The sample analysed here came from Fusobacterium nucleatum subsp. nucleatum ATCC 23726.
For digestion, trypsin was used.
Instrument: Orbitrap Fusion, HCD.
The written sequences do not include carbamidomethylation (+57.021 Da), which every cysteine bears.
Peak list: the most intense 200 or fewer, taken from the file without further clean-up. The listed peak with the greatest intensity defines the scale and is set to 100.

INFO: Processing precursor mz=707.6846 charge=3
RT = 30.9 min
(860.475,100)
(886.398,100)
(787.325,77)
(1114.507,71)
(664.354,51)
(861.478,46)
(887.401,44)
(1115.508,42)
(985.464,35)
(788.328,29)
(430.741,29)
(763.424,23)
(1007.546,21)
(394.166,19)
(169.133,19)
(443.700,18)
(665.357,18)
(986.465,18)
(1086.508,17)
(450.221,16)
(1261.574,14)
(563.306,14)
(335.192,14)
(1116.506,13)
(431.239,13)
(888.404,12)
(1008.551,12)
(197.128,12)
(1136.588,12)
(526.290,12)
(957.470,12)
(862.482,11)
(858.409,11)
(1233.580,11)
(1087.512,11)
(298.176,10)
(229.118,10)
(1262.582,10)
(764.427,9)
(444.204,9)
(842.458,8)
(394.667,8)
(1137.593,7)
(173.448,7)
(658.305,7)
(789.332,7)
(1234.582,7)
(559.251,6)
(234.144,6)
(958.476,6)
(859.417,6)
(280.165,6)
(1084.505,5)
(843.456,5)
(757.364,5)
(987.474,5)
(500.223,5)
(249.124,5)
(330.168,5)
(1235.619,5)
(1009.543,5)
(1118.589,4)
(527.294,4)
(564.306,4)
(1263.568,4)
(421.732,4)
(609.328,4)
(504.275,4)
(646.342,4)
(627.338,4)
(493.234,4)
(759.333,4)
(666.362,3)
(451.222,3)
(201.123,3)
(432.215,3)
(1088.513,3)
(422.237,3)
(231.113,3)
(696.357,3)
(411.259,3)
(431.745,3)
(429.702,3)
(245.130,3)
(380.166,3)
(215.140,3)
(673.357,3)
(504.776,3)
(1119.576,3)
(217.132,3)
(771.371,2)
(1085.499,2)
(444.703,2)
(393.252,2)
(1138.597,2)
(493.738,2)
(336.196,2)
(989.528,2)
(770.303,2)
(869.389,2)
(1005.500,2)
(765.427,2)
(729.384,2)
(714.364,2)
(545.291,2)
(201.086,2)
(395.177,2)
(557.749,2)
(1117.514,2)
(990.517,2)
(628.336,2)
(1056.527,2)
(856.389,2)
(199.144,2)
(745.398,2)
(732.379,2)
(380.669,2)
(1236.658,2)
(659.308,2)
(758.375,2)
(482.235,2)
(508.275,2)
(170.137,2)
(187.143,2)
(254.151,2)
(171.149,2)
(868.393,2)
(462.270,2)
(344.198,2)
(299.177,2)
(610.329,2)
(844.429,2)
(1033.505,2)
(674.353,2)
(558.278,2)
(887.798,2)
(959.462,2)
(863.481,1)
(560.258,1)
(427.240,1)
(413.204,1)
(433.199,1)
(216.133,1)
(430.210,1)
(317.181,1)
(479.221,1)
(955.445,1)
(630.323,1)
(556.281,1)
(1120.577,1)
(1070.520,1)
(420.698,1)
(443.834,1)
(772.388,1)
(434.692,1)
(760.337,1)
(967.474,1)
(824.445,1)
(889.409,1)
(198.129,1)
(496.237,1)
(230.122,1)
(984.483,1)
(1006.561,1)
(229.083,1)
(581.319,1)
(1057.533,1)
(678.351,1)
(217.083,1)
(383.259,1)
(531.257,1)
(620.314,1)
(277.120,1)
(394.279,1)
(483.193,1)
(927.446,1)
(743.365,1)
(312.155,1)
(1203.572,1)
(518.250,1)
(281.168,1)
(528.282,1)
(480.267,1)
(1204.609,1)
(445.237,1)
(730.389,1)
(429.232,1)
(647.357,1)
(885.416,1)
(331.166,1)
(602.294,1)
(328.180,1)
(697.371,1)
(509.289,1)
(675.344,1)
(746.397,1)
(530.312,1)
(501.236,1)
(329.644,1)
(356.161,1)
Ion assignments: 234.144 y2 +SK, 335.192 y3 +T, 450.221 y4 +D, 563.306 y5 +L, 664.354 y6 +T, 763.424 y7 +V, 860.475 y8 +P, 430.741 y8^2, 1007.546 y9 +F, 504.275 y9^2, 1136.588 y10 +E, 229.083 b2 +[Delta:H(2)C(2)]-SD, 329.644 b6^2, 787.325 b7 +E, 394.166 b7^2, 886.398 b8 +V, 443.700 b8^2, 985.464 b9 +V, 493.234 b9^2, 1114.507 b10 +E, 1261.574 b11 +F, 216.133 y2-H2O, 317.181 y3-H2O, 432.215 y4-H2O, 433.199 y4-NH3, 545.291 y5-H2O, 646.342 y6-H2O, 842.458 y8-H2O, 421.732 y8-H2O^2, 989.528 y9-H2O, 990.517 y9-NH3, 609.328 y11-H2O^2, 770.303 b7-NH3, 434.692 b8-H2O^2, 885.416 b16-NH3^2, 201.086 a2, 759.333 a7, 957.470 a9, 1086.508 a10, 1233.580 a11, 169.133 internal-PV-CO, 171.149 internal-VV-CO, 187.143 internal-TL-CO, 197.128 internal-PV, 199.144 internal-VV, 201.123 internal-VT, 215.140 internal-TL, 217.083 internal-DT, 217.132 internal-FP-CO, 229.118 internal-EV, 245.130 internal-FP, 249.124 internal-EF-CO, 277.120 internal-EF, 280.165 internal-PVT-H2O, 298.176 internal-PVT, 312.155 internal-TLD-H2O, 330.168 internal-TLD, 344.198 internal-FPV, 411.259 internal-PVTL, 526.290 internal-PVTLD, 627.338 internal-PVTLDT, 170.137 internal-PV-CO iso1, 198.129 internal-PV iso1, 230.122 internal-EV iso1, 281.168 internal-PVT-H2O iso1, 299.177 internal-PVT iso1, 336.196 y3 iso1, 394.667 b7^2 iso1, 422.237 y8-H2O^2 iso1, 431.239 y8^2 iso1, 444.204 b8^2 iso1, 444.703 b8^2 iso2, 451.222 y4 iso1, 493.738 b9^2 iso1, 504.776 y9^2 iso1, 527.294 internal-PVTLD iso1, 564.306 y5 iso1, 628.336 internal-PVTLDT iso1, 665.357 y6 iso1, 666.362 y6 iso2, 760.337 a7 iso1, 764.427 y7 iso1, 765.427 y7 iso2, 788.328 b7 iso1, 789.332 b7 iso2, 843.456 y8-H2O iso1, 861.478 y8 iso1, 862.482 y8 iso2, 863.481 y8 iso3, 887.401 b8 iso1, 888.404 b8 iso2, 889.409 b8 iso3, 958.476 a9 iso1, 986.465 b9 iso1, 987.474 b9 iso2, 1008.551 y9 iso1, 1087.512 a10 iso1, 1088.513 a10 iso2, 1115.508 b10 iso1, 1116.506 b10 iso2, 1117.514 b10 iso3, 1137.593 y10 iso1, 1138.597 y10 iso2, 1234.582 a11 iso1, 1262.582 b11 iso1
Best hit: [Delta:H(2)C(2)]-SDDRTGEVVEFPVTLDTSK 0.70 / anything else 0.30
Precursor neutral mass: 2120.032 Da